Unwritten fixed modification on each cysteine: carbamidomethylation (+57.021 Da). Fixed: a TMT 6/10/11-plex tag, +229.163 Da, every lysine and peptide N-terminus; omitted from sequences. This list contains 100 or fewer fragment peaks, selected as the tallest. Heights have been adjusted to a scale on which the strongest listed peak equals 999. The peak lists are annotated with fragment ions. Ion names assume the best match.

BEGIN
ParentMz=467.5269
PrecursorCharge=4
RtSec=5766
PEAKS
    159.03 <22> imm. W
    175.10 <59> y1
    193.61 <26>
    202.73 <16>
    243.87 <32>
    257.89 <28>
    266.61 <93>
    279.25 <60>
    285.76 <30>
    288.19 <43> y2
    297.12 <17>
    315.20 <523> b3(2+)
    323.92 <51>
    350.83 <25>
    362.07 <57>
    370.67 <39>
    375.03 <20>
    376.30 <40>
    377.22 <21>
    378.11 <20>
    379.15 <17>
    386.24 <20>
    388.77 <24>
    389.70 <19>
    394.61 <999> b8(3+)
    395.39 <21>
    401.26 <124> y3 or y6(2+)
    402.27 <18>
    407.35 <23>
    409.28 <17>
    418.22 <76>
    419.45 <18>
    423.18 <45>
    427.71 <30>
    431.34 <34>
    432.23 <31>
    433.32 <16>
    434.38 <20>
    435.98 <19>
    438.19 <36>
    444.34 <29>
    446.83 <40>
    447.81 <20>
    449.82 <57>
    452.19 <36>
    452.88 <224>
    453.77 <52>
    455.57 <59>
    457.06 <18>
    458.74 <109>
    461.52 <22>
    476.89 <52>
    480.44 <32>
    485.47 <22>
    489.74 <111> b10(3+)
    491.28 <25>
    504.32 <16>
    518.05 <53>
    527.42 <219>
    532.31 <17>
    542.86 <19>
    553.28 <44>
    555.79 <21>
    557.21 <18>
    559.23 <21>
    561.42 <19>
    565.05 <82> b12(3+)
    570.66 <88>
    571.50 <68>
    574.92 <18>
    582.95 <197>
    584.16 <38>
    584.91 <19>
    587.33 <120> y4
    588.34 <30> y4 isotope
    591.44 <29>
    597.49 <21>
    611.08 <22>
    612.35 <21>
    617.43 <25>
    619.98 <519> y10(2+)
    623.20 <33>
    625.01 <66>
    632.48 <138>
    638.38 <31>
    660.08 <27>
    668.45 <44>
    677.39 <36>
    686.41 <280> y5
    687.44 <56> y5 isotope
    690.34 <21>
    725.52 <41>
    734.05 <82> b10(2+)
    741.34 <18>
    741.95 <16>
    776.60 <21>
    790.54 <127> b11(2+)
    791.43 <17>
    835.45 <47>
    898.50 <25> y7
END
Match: RQDALRPDVWLLR (almost certain, 99%)
Modifications: only the fixed ones; Bond coverage: 7 of 12; Protein match: Spermatogenesis-associated protein 2 (SPATA2, Q9UM82); Protein positions: 349-361; Organism: Homo sapiens

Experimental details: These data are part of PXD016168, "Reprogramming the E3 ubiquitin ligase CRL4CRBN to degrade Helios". Source organism: Homo sapiens. Digestion was done with trypsin. Spectra from Orbitrap Fusion Lumos, fragmentation method CID. Fragment masses are of low resolution, good to about 0.5 m/z.